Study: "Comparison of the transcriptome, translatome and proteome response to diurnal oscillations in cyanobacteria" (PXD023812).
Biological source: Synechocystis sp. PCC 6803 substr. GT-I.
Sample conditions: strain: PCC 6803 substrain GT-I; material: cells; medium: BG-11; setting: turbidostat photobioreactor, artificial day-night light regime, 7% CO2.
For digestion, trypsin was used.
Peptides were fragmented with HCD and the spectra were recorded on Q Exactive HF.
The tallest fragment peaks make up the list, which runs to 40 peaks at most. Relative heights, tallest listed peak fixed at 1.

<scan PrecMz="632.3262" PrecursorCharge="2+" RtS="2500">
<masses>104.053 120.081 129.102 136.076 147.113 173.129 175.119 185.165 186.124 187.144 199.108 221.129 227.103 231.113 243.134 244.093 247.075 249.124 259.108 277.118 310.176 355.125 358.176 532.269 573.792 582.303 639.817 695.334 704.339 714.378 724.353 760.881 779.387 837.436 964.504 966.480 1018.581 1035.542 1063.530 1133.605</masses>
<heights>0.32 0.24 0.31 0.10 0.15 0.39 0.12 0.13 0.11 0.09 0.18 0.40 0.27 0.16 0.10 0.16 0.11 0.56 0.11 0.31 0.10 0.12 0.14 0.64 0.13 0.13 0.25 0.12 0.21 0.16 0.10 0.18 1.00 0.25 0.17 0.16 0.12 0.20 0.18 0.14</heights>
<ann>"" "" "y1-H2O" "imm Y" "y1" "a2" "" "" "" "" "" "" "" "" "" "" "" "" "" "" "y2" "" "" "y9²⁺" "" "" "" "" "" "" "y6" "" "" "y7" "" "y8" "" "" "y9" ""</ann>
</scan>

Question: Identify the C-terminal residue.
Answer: K, lysine.

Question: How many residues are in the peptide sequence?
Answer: Number of residues: 11.

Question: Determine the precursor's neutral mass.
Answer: The neutral mass is 1262.638 Da, from (m/z − 1.00728) × 2.

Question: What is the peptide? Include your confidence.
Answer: SLPEIDEAVYK, probability 0.99

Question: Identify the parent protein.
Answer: Succinate dehydrogenase flavoprotein subunit (frdA, P73479), residues 417 to 427.